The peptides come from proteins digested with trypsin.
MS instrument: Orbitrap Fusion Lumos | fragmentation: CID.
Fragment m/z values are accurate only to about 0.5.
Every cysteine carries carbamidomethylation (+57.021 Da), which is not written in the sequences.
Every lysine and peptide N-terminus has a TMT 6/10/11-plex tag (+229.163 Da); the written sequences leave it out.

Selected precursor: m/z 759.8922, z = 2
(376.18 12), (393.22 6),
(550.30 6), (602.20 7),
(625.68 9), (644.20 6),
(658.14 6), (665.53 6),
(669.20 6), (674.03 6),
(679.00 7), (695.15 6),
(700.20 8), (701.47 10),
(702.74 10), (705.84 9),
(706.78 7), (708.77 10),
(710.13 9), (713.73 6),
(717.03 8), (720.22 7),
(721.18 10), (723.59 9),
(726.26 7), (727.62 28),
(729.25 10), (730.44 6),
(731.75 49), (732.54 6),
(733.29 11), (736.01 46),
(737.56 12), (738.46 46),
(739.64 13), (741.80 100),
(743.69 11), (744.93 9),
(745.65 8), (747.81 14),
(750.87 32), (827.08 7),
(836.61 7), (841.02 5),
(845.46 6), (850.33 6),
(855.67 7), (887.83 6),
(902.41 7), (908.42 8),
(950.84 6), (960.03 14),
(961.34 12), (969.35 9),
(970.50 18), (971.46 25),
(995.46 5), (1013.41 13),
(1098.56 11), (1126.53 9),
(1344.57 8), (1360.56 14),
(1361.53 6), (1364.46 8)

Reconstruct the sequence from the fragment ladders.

The precursor sits at m/z 759.8922 with charge 2+, so the neutral mass is 1517.770 Da.

y series, read from the C-terminus, beginning at water plus a proton (19.018):
y? 550.30: +531.28 = a stretch that the mass alone does not identify
y? 736.01: +185.71 = a gap that may be W, or A + D, or E + G, or S + V (this step gives no order)
y? 850.33: +114.32 = N
y? 1013.41: +163.08 = Y
y? 1126.53: +113.12 = L/I
Delta mass, final y ion to intact peptide (MH+): 392.25 = Y with the terminal +229.16

b-ion ladder, read starting at the N-terminus, from a single proton (1.007):
b1 393.22: +392.21 = Y with the terminal +229.16
b3 669.20: +275.98 = a gap that may be E + F, or E + M(+15.99), or L/I + Y (this step gives no order)
b? 969.35: +300.15 = a gap that may be H + Y, or N + W (this step gives no order)
b? 1098.56: +129.21 = E
b? 1344.57: +246.01 = a gap that may be D + M, or F + V, or M(+15.99) + V (this step gives no order)
Subtracting water and the last b ion from MH+: 156.20 = R

Sequence with mass gaps: YLYN[185.71]E[246.01]R. I and L are not distinguished.

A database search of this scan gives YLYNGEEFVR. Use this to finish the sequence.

185.71: GE, 186.064 by calculation
246.01: FV, 246.137 by calculation
Whole peptide: calculated 1517.772 Da, measured 1517.770.

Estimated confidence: near certain
Assigned peaks: 393.22 b1, 550.30 y4, 669.20 b3, 736.01 y6, 750.87 p-H2O++, 850.33 y7, 969.35 b6, 995.46 y8-H2O, 1013.41 y8, 1098.56 b7, 1126.53 y9, 1344.57 b9